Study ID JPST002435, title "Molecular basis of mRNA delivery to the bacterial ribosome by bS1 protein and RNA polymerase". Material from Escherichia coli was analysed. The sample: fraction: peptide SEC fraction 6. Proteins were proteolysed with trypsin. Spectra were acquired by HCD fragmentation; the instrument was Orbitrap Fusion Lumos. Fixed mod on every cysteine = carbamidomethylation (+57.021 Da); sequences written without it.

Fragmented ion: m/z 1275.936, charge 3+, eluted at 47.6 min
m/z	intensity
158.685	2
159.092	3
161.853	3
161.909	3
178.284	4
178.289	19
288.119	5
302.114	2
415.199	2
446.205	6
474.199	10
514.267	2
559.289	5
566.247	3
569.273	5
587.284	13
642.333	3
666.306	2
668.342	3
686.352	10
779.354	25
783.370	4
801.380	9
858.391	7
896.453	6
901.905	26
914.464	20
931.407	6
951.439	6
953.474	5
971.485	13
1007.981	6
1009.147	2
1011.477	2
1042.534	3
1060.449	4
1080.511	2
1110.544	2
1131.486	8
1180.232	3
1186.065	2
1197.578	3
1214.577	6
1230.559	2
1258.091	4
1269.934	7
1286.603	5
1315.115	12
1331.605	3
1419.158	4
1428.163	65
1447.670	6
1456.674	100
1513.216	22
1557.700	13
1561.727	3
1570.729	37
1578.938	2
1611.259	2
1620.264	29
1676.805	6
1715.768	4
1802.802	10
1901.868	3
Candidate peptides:
- TADWIVDLGPEGGSGGGEILVSGTPETVAECEASHTAR (firm)
Modifications: only the fixed ones | Elemental formula: C161H253N45O61S | Cleavages seen: 23 of 37 | Protein: UvrABC system protein A (uvrA, Q8X5U9) | Location: 897-934 | Taxon: Escherichia coli | Precursor neutral mass: 3824.786 Da
Matched peaks:
159.092 imm W
288.119 b3
302.114 int. DW
415.199 int. DWI
446.205 a4
474.199 b4
514.267 int. DWIV
559.289 a5
566.247 y10²⁺
569.273 b5-H2O
587.284 b5
642.333 y6
666.306 y12²⁺
668.342 b6-H2O
686.352 b6
779.354 y14²⁺
783.370 b7-H2O
801.380 b7
858.391 y16²⁺
896.453 b8-H2O
901.905 y17²⁺
914.464 b8
931.407 y8
951.439 y18²⁺
953.474 b9-H2O
971.485 b9
1007.981 y19²⁺
1060.449 y9
1131.486 y10
1180.232 y35³⁺
1186.065 y23²⁺
1197.578 b11
1214.577 y24²⁺
1230.559 y11
1258.091 y25²⁺
1269.934 prec-H2O³⁺
1286.603 y26²⁺
1315.115 y27²⁺
1331.605 y12
1419.158 y29-H2O²⁺
1428.163 y29²⁺
1447.670 y30-H2O²⁺
1456.674 y30²⁺
1513.216 y31²⁺
1557.700 y14
1561.727 y32-H2O²⁺
1570.729 y32²⁺
1611.259 y33-H2O²⁺
1620.264 y33²⁺
1676.805 y34²⁺
1715.768 y16
1802.802 y17
1901.868 y18